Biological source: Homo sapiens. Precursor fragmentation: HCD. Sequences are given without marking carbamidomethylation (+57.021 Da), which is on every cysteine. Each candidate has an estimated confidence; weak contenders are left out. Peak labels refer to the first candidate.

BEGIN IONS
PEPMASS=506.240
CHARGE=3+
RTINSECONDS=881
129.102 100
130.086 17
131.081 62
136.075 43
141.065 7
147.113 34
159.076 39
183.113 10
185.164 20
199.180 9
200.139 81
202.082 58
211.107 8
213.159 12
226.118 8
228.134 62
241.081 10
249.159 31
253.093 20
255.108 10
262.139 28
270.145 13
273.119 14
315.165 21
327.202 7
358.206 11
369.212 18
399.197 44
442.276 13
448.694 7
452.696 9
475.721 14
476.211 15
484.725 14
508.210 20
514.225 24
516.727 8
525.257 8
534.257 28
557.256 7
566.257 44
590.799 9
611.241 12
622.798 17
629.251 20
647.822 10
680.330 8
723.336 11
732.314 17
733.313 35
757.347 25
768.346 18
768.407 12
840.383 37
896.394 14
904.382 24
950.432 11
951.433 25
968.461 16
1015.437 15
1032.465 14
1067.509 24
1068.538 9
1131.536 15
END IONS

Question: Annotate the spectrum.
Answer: 147.113 [y1 +K]; 262.139 [y2 +D]; 399.197 [y3 +H]; 514.225 [y4 +D]; 629.251 [y5 +D]; 757.347 [y6 +K]; 904.382 [y7 +M[Oxidation]]; 452.696 [y7++]; 516.727 [y8++ +Q]; 566.257 [y9++ +V]; 622.798 [y10++ +I]; 723.336 [y12++ +SN]; 159.076 [b2 +AS]; 273.119 [b3 +N]; 129.102 [y1-H2O]; 130.086 [y1-NH3]; 611.241 [y5-H2O]; 840.383 [y7-CH4SO]; 484.725 [y8-CH4SO++]; 508.210 [y8-NH3++]; 1067.509 [y9-CH4SO]; 534.257 [y9-CH4SO++]; 557.256 [y9-H2O++]; 590.799 [y10-CH4SO++]; 141.065 [b2-H2O]; 255.108 [b3-H2O]; 131.081 [a2]; 315.165 [internal-SNI]; 327.202 [internal-NIV]

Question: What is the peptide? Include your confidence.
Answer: ASNIVQM[Oxidation]KDDHDK
ID confidence: 0.99

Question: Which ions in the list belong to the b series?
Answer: b2 and b3.